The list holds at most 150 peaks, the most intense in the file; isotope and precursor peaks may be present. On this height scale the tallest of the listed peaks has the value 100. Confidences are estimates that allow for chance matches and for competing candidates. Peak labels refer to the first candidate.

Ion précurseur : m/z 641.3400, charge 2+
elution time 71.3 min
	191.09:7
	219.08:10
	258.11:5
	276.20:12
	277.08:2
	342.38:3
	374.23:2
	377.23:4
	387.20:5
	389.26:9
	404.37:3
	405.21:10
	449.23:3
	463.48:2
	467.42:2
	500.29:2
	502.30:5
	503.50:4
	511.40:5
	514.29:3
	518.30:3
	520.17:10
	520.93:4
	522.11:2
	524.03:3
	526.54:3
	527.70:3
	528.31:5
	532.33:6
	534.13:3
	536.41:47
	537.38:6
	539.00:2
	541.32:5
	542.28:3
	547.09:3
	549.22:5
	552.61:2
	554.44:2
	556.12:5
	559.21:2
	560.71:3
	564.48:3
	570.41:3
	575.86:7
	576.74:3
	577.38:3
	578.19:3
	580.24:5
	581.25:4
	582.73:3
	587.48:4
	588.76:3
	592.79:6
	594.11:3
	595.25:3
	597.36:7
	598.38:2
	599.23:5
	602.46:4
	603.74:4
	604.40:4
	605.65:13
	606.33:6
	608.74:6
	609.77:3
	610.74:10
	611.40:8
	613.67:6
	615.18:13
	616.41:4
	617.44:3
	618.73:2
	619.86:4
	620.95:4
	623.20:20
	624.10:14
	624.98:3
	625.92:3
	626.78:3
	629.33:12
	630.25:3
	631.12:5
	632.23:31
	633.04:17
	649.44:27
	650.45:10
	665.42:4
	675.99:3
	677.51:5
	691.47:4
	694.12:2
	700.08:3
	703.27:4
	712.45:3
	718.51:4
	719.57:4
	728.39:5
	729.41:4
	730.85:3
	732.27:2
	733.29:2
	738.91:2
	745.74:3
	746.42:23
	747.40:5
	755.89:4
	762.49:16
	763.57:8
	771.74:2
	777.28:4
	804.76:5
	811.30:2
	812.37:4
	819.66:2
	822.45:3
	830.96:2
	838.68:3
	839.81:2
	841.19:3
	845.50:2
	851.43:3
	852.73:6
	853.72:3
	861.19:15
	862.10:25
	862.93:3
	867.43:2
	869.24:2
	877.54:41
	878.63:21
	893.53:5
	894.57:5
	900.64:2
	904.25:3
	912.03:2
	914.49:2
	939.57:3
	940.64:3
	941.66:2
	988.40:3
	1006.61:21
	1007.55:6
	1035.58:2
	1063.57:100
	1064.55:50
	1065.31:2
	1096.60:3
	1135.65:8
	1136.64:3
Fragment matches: y3 +IEK at 389.26; y4 +F at 536.41; y5 +I at 649.44; y6 +I at 762.49; y7 +D at 877.54; y9 +GE at 1063.57; b2 +AF at 219.08; b4 +GE at 405.21; b5 +D at 520.17; b7 +II at 746.42; b8 +F at 893.53; b10 +IE at 1135.65; y4-H2O at 518.30; b4-H2O at 387.20; b7-H2O at 728.39; a4 at 377.23; y2 or b3 at 276.20; y8 or b9 at 1006.61; prec-H2O++ at 632.23; y4 isotope at 537.38; y5 isotope at 650.45; b7 isotope at 747.40; y6 isotope at 763.57; y7 isotope at 878.63; y9 isotope at 1064.55; b10 isotope at 1136.64
ID: AFGEDIIFIEK (confidence 99%)
PTMs: none | Precursor mass error: +0.2 ppm | Intensity explained: 47% | Backbone bonds with an ion: 7 of 10 | Residues whose order the peaks leave open: A1-F2, G3-E4, I9-E10

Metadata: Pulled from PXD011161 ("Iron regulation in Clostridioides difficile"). Derived from Clostridioides difficile 050-P50-2011. Conditions of this sample: material: cells (cytoplasmic proteome); genotype: wild type; treatment: high iron; dose: 15 µM iron; time: exponential growth phase; medium: Clostridium difficile minimal medium (CDMM). Proteolysis was carried out with trypsin. Spectra were acquired by CID fragmentation; the instrument was LTQ Orbitrap Elite. Fragment tolerance: 0.5 m/z.